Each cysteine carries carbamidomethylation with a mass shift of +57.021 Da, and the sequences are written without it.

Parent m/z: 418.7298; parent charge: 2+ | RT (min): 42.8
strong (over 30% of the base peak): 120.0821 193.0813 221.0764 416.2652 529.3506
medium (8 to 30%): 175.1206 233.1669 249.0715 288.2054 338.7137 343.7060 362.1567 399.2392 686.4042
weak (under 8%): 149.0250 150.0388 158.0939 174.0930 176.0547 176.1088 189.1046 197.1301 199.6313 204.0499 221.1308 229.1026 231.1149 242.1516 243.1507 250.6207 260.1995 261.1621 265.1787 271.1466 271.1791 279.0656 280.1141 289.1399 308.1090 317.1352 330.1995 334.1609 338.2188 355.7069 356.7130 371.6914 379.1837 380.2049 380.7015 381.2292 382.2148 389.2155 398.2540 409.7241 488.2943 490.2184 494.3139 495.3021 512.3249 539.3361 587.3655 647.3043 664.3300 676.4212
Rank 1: CFLQLR
Chance of being right: 0.98
PTMs: only the fixed ones; Elemental formula: C37H61N11O9S; Calculated mass: 835.4374 Da; Precursor error: +9.1 ppm; Bond coverage: 5 of 5; From protein: Toll/interleukin-1 receptor domain-containing adapter protein (TIRAP, P58753); Measured neutral mass: 835.445 Da; Order not shown by the fragments: none
Identified fragments: y1 (175.1206); y2 (288.2054); y3 (416.2652); y4 (529.3506); y4 2+ (265.1787); y5 (676.4212); y5 2+ (338.7137); b2 (308.1090); y1-NH3 (158.0939); y2-NH3 (271.1791); y3-H2O (398.2540); y3-NH3 (399.2392); y4-NH3 (512.3249); y5-NH3 2+ (330.1995); a2 (280.1141); p-H2O 2+ (409.7241); int FL-CO (233.1669); int LQ (242.1516); int FL (261.1621); F immonium (120.0821)

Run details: Organism: Homo sapiens. Digestion: trypsin. The fragmentation method was HCD.